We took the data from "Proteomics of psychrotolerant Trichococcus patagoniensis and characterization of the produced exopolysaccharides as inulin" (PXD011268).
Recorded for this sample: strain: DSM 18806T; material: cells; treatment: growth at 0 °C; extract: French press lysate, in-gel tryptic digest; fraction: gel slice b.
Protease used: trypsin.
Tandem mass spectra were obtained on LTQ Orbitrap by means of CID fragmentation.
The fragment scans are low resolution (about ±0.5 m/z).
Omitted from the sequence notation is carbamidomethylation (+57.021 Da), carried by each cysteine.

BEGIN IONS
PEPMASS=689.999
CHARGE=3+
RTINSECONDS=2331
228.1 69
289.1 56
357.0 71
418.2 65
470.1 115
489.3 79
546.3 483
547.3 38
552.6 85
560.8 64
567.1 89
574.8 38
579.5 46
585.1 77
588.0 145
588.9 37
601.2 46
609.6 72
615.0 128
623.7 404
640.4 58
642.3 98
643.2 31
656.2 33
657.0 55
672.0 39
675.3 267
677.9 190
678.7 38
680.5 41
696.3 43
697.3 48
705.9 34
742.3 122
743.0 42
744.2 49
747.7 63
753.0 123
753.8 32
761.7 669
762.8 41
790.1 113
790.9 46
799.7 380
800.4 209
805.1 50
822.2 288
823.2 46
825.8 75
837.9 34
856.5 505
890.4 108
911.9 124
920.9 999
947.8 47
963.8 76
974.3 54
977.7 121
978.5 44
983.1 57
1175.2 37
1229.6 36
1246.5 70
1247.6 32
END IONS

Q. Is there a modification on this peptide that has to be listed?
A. Nope.

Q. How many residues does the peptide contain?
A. Peptide length = 18 residues.

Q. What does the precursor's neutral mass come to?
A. The neutral mass is 2066.975 Da, from (m/z − 1.00728) × 3.

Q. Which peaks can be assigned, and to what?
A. b2 at 228.1 | y2 at 289.1 | b3 at 357.0 | y3 at 418.2 | b4 at 470.1 | y4 at 489.3 | y5 at 546.3 | y5 iso1 at 547.3 | b9^2 at 552.6 | y10^2 at 560.8 | b5-H2O at 567.1 | b5 at 585.1 | b10^2 at 588.0 | b11-H2O^2 at 615.0 | b11^2 at 623.7 | y11^2 at 642.3 | y6 at 675.3 | y12^2 at 677.9 | b6-H2O at 696.3 | y13^2 at 742.3 | b13-H2O^2 at 753.0 | b13^2 at 761.7 | b14^2 at 790.1 | y14^2 at 799.7 | y7 at 822.2 | y7 iso1 at 823.2 | b15^2 at 825.8 | y15^2 at 856.5 | b16^2 at 890.4 | y16-H2O^2 at 911.9 | y16^2 at 920.9 | y17^2 at 977.7 | b11 at 1246.5 | b11 iso1 at 1247.6

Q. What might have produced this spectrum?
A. LNELDEAYRAAFEGAENR (99%)

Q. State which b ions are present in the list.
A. b2, b3, b4, b5, b9, b10, b11, b13, b14, b15 and b16.

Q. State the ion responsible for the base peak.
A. Identity of m/z 920.9: y16^2 - the last 16 residues (ELDEAYRAAFEGAENR), charge 2+.

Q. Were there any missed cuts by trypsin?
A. Total missed: 1 (after R9).